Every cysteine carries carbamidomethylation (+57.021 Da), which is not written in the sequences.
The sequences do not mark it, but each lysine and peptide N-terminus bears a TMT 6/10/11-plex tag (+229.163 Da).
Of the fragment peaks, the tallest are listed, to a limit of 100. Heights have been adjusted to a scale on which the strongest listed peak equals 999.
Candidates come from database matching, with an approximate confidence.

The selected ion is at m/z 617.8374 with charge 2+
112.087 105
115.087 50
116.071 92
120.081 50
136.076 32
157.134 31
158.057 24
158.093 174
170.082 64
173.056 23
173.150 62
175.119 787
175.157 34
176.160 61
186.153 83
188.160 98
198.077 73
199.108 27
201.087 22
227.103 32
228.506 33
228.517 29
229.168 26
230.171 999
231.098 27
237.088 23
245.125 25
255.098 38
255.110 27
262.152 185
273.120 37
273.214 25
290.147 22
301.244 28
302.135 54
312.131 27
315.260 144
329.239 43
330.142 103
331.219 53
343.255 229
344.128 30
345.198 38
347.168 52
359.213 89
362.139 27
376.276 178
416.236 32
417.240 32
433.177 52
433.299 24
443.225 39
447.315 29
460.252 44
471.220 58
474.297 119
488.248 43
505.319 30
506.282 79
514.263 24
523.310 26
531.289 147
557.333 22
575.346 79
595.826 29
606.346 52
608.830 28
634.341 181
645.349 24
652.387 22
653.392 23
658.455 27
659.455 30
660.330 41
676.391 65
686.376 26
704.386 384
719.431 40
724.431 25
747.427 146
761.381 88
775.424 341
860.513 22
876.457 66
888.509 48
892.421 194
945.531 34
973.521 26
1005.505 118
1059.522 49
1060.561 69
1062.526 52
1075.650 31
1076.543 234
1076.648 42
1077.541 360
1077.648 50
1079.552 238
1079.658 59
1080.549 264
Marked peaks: 175.119 y1 +R, 290.147 y2 +D, 347.168 y3 +G, 460.252 y4 +I, 531.289 y5 +A, 660.330 y6 +E, 761.381 y7 +T, 892.421 y8 +M, 343.255 b1 +L, 474.297 b2 +M, 575.346 b3 +T, 704.386 b4 +E, 775.424 b5 +A, 888.509 b6 +I, 945.531 b7 +G, 1060.561 b8 +D, 158.093 y1-NH3, 273.120 y2-NH3, 330.142 y3-NH3, 443.225 y4-NH3, 514.263 y5-NH3, 557.333 b3-H2O, 686.376 b4-H2O, 315.260 a1, 676.391 a4, 747.427 a5, 860.513 a6, 608.830 precursor-H2O^2, 302.135 int. TEA, 344.128 int. MTE-H2O, 362.139 int. MTE, 433.177 int. MTEA, 112.087 immonium R-NH3, 230.171 whole tag
Candidate: LMTEAIGDR
Conf.: 99%
Modified residues: only the fixed ones
Calculated monoisotopic mass: 1233.6590 Da
Cleavages seen: 8 of 8
Protein: GMP synthase [glutamine-hydrolyzing] (GUA1, P38625)
Protein positions: 242-250
Order not fixed by the main ion series: none

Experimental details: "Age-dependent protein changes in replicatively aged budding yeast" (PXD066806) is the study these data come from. Derived from Saccharomyces cerevisiae. Conditions of this sample: strain: BY4743 (diploid); material: isolated nuclei. Digestion of the proteins employed trypsin. Tandem mass spectra were obtained on Q Exactive.